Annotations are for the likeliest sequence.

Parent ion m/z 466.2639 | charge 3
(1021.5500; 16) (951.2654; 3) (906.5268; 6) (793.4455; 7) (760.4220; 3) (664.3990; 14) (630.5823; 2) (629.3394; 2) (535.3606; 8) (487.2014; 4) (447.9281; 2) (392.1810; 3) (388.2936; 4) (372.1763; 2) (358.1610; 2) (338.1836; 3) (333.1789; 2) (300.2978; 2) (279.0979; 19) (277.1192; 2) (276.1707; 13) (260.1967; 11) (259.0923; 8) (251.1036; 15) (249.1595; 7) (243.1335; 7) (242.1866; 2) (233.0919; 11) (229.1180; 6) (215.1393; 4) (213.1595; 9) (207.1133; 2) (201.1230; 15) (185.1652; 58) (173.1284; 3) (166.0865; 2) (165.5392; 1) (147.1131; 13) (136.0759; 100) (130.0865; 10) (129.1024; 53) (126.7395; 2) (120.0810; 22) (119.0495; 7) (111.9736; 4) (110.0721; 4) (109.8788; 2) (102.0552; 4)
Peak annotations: y1 +K at 147.1131 | y2 +L at 260.1967 | y3 +K at 388.2936 | y4 +F at 535.3606 | y5 +E at 664.3990 | y6 +E at 793.4455 | y7 +L at 906.5268 | y8 +D at 1021.5500 | b2 +VI at 213.1595 | y1-H2O at 129.1024 | y1-NH3 at 130.0865 | y2-H2O at 242.1866 | a2 at 185.1652 | DL-CO internal at 201.1230 | LE-CO internal at 215.1393 | DL internal at 229.1180 | LE internal at 243.1335 | YD-CO internal at 251.1036 | EE internal at 259.0923 | FK internal at 276.1707 | EF internal at 277.1192 | YD internal at 279.0979 | DLE internal at 358.1610 | LEE internal at 372.1763 | IYD internal at 392.1810 | DLEE internal at 487.2014 | imm(E) at 102.0552 | imm(F) at 120.0810 | imm(Y) at 136.0759
Hits: {"VIYDLEEFKLK": "near certain, 99%"}
Chemical formula: C67H105N13O19 | Precursor error: +3.5 ppm | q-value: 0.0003 | Protein: TPR protein (TPE_1922, S6A4F4) | Residues: 61-71 | Order not shown by the fragments: V1-I2

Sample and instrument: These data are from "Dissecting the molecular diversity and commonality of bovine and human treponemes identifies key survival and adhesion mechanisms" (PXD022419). Sample conditions: organism: Treponema pedis; material: cell pellet. The sample was digested using trypsin. MS/MS acquired on Q Exactive.